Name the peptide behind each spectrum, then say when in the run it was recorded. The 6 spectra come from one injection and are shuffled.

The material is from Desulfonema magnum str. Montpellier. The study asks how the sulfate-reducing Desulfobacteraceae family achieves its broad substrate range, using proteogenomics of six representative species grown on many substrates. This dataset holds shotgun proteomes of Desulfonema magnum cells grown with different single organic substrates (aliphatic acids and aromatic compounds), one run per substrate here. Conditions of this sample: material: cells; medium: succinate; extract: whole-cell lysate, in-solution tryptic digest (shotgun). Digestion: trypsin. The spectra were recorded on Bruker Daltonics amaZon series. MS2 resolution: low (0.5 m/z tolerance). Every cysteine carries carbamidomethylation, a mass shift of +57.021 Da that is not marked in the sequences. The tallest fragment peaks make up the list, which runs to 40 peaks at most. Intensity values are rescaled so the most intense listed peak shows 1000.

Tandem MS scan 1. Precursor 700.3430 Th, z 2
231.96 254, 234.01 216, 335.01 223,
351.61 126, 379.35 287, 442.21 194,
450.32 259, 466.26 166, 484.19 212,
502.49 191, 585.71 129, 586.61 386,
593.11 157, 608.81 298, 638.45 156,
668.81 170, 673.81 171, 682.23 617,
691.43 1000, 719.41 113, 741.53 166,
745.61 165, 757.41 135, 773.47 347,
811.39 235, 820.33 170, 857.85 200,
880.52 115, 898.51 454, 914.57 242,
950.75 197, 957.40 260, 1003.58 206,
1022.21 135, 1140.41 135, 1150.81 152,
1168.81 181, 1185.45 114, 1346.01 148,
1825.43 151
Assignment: TLSSISETMAFGR (prob. 0.99)
Peak annotations: 231.96 -> y2; 379.35 -> y3; 450.32 -> y4; 484.19 -> b5-H2O; 502.49 -> b5; 682.23 -> y6; 691.43 -> prec-H2O^2; 811.39 -> y7; 880.52 -> y8-H2O; 898.51 -> y8; 950.75 -> b9; 1003.58 -> b10-H2O; 1150.81 -> b11-H2O; 1168.81 -> b11; 1185.45 -> y11
Retention time: 99.7 min

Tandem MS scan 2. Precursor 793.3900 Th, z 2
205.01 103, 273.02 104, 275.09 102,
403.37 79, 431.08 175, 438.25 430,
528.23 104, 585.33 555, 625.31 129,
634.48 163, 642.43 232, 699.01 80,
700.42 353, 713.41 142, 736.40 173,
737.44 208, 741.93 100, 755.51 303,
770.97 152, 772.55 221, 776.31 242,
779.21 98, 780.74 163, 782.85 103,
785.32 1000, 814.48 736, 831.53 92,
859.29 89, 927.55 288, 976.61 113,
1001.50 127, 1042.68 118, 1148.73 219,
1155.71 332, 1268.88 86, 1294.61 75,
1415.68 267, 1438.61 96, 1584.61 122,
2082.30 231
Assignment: IGFLNNINDFYQK (prob. 0.99)
Peak annotations: 275.09 -> y2; 403.37 -> a4; 431.08 -> b4; 438.25 -> y3; 528.23 -> b5-NH3; 585.33 -> y4; 642.43 -> b6-NH3; 700.42 -> y5; 755.51 -> b7-NH3; 772.55 -> b7; 785.32 -> prec-NH3^2; 814.48 -> y6; 927.55 -> y7; 1001.50 -> b9; 1148.73 -> b10; 1155.71 -> y9; 1268.88 -> y10; 1294.61 -> b11-NH3; 1415.68 -> y11
Retention time: 128.3 min

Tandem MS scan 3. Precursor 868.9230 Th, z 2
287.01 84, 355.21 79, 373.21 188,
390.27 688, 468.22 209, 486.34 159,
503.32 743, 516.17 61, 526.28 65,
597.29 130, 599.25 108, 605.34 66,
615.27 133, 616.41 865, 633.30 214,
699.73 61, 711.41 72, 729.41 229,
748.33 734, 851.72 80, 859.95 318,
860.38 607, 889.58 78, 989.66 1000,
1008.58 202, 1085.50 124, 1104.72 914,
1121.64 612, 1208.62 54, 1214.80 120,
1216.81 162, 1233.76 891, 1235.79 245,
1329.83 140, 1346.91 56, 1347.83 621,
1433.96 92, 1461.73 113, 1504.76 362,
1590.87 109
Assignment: MTASLEDPYILINEK (prob. 0.99)
Peak annotations: 373.21 -> b4-H2O or y3-NH3; 390.27 -> y3; 486.34 -> b5-H2O or y4-NH3; 503.32 -> y4; 605.34 -> a6; 615.27 -> b6-H2O; 616.41 -> y5; 633.30 -> b6; 711.41 -> y6-H2O; 729.41 -> y6; 748.33 -> b7; 860.38 -> prec-H2O^2; 989.66 -> y8; 1008.58 -> b9; 1104.72 -> y9; 1121.64 -> b10; 1216.81 -> b11-H2O or y10-NH3; 1233.76 -> y10; 1329.83 -> b12-H2O or y11-NH3; 1346.91 -> y11; 1347.83 -> b12; 1433.96 -> y12; 1461.73 -> b13; 1504.76 -> y13; 1590.87 -> b14
Retention time: 125.1 min

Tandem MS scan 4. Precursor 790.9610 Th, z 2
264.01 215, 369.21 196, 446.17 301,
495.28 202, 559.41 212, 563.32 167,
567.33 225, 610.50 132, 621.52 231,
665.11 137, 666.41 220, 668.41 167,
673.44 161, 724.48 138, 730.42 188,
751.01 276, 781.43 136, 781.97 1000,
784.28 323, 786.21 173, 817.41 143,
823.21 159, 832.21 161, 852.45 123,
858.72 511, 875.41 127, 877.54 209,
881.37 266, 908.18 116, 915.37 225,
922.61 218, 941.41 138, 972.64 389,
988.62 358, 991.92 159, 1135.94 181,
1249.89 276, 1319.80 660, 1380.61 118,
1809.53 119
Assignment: LIIVAVGGQGNLLASR (prob. 0.99)
Peak annotations: 446.17 -> y4; 559.41 -> y5; 621.52 -> y13^2; 666.41 -> b7; 673.44 -> y6; 730.42 -> y7; 781.97 -> prec-H2O^2; 858.72 -> y8; 915.37 -> y9; 972.64 -> y10; 1319.80 -> b14
Retention time: 123.8 min

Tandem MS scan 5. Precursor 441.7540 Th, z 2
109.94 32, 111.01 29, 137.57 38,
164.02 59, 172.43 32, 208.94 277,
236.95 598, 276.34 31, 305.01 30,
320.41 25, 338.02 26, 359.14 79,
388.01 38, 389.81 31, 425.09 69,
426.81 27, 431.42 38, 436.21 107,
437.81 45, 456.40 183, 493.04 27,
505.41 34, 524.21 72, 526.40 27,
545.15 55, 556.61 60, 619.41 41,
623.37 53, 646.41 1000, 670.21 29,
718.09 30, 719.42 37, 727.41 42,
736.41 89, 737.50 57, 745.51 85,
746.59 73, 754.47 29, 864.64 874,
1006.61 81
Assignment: HVTGEVIK (prob. 0.99)
Peak annotations: 208.94 -> a2; 236.95 -> b2; 338.02 -> b3; 359.14 -> y3; 524.21 -> b5; 623.37 -> b6; 646.41 -> y6; 727.41 -> y7-H2O; 736.41 -> b7; 745.51 -> y7
Retention time: 23.0 min

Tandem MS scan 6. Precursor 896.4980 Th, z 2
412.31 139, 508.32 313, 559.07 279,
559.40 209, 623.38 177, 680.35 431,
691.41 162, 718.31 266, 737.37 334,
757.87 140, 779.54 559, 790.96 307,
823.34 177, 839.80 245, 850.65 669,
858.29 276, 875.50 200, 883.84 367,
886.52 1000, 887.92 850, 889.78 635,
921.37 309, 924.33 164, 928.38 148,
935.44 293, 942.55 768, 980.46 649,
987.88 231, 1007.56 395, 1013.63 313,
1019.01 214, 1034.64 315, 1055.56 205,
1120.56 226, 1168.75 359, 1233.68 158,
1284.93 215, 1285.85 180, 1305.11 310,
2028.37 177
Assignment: LPFEHLIYVGDFLTK (prob. 0.99)
Peak annotations: 508.32 -> y4; 623.38 -> y5; 680.35 -> y6; 718.31 -> y12^2; 737.37 -> b6; 779.54 -> y7; 850.65 -> b7; 887.92 -> prec-H2O^2; 942.55 -> y8; 1013.63 -> b8; 1055.56 -> y9; 1168.75 -> y10; 1284.93 -> b11; 1285.85 -> b11 iso1
Retention time: 154.3 min